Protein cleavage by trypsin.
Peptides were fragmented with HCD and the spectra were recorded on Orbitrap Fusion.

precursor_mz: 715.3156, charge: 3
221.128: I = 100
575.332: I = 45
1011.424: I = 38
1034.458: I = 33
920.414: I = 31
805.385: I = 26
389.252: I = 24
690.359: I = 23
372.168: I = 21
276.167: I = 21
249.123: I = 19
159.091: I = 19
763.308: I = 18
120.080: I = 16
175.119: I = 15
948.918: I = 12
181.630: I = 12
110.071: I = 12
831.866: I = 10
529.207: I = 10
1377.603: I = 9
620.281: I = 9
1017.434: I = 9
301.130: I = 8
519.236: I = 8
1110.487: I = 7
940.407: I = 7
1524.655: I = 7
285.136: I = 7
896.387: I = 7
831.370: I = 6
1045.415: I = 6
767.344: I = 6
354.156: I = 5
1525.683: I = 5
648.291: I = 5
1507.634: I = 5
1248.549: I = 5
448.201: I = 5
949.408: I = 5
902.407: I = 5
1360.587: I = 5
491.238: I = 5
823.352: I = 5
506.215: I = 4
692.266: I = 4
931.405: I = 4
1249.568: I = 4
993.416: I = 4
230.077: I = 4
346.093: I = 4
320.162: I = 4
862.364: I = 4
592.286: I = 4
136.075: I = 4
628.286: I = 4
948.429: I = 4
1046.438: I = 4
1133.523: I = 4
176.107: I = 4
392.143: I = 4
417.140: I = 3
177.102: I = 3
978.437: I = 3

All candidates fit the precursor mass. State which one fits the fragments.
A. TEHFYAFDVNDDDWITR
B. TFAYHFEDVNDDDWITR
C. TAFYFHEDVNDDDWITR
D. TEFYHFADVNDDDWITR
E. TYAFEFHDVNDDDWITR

Choice B, TFAYHFEDVNDDDWITR. Matched fragment ions of the b and y series: 14 for A, 22 for B, 18 for C, 14 for D and 16 for E.

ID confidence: very high, 99%
Peak labels: 175.119 y1 +R, 276.167 y2 +T, 389.252 y3 +I, 575.332 y4 +W, 690.359 y5 +D, 805.385 y6 +D, 920.414 y7 +D, 1034.458 y8 +N, 1133.523 y9 +V, 1248.549 y10 +D, 1377.603 y11 +E, 1524.655 y12 +F, 831.370 y13 2+ +H, 948.429 y15 2+ +AY, 249.123 b2 +TF, 320.162 b3 +A, 620.281 b5 +YH, 767.344 b6 +F, 896.387 b7 +E, 1011.424 b8 +D, 506.215 b8 2+, 1110.487 b9 +V, 902.407 y7-H2O, 1017.434 y8-NH3, 1360.587 y11-NH3, 1507.634 y12-NH3, 993.416 b8-H2O, 221.128 a2, 592.286 a5, 230.077 ND internal, 285.136 HF internal, 301.130 YH internal, 372.168 AYH internal, 392.143 FED internal, 417.140 DDW internal, 448.201 YHF internal, 519.236 FAYH internal, 529.207 HFED internal, 110.071 imm. H, 120.080 imm. F, 136.075 imm. Y, 159.091 imm. W, 831.866 y13 2+ isotope